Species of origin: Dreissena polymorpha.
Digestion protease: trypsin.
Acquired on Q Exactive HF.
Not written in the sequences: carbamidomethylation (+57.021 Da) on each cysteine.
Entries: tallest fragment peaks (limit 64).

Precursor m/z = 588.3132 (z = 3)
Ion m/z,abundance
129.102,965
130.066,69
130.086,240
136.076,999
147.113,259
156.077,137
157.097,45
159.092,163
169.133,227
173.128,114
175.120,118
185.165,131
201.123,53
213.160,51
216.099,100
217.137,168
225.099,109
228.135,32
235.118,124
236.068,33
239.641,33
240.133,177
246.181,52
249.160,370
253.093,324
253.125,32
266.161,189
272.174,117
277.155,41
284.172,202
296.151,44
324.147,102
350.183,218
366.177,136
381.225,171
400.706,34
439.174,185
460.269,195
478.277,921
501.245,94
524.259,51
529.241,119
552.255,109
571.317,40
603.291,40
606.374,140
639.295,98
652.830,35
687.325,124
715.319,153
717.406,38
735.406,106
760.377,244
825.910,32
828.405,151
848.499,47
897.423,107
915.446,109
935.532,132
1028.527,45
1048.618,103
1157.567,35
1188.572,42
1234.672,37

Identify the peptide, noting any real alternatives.
YLDHWLSLEKPPHK
ID confidence: very high
Not ruled out: n/a

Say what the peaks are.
[(129.102, "y1-H2O"), (130.086, "y1-NH3"), (136.076, "Y immonium"), (147.113, "y1"), (159.092, "W immonium"), (173.128, "int(LS-CO)"), (201.123, "int(LS)"), (225.099, "int(DH-CO)"), (235.118, "int(PH)"), (239.641, "y4++"), (249.160, "a2"), (253.093, "int(DH)"), (266.161, "y2-H2O"), (277.155, "b2"), (284.172, "y2"), (296.151, "int(HW-CO)"), (324.147, "int(HW)"), (366.177, "int(LDH)"), (381.225, "y3"), (439.174, "int(DHW)"), (460.269, "y4-H2O"), (478.277, "y4"), (501.245, "a4"), (524.259, "int(HWLS)"), (529.241, "b4"), (552.255, "int(LDHW)"), (606.374, "y5"), (687.325, "a5"), (715.319, "b5"), (717.406, "y6-H2O"), (828.405, "b6"), (848.499, "y7"), (897.423, "b7-H2O"), (935.532, "y8"), (1028.527, "b8"), (1048.618, "y9"), (1157.567, "b9")]

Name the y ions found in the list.
y1, y2, y3, y4, y5, y7, y8 and y9.

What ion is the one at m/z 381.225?
m/z 381.225 is due to y3, that is, the last 3 residues (PHK), charge 1+.

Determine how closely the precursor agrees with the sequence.
Since the calculated m/z is 588.3140, the error works out to -1.4 ppm.

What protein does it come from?
phosphoenolpyruvate carboxykinase (GTP) (DPMN_174514, A0A9D4E6I1), residues 514 to 527.